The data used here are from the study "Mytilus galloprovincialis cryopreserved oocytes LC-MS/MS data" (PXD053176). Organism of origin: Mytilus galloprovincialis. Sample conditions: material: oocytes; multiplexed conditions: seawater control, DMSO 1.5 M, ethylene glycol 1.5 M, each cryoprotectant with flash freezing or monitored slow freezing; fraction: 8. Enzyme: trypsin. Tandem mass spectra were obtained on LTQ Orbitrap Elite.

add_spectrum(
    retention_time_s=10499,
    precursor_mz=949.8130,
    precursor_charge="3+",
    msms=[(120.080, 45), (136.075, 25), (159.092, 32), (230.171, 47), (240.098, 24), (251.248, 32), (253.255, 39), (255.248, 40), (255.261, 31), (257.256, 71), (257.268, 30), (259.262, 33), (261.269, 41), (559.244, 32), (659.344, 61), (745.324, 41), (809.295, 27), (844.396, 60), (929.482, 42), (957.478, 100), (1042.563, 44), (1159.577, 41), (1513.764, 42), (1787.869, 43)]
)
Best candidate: GETDRWVLIQQNTFTNWVNEQLR 90%
PTMs: none; Chemical formula: C126H191N37O39; Calculated mass: 2846.4100 Da; Matched intensity: 44%; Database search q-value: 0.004; Source protein: Filamin (MGAL_10B000650, A0A8B6DL76); Residues: 18-40
Matched peaks: 659.344 = y5 | 1159.577 = y9 | 559.244 = b5 | 745.324 = b6 | 844.396 = b7 | 957.478 = b8 | 929.482 = a8 | 120.080 = imm. F | 159.092 = imm. W